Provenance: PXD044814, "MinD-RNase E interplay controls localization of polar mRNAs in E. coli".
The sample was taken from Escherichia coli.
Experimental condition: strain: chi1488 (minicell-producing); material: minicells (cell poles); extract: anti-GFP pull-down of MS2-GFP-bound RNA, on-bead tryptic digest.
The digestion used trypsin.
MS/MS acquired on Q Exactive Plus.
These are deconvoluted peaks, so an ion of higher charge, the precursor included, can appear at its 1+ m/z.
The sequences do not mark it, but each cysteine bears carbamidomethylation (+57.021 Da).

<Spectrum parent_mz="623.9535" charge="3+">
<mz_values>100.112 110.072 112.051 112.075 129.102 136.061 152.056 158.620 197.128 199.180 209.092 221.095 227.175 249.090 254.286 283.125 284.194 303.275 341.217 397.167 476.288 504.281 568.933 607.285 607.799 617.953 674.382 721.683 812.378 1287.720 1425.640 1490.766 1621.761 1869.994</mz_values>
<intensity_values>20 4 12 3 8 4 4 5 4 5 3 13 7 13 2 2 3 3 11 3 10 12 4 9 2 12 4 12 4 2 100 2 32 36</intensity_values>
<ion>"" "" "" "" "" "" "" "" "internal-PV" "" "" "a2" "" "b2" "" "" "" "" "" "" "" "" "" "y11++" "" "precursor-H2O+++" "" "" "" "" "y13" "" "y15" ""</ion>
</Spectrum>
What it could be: {"M(ox)TPVPDCGEKTYVGSGR": "about even, 60%"}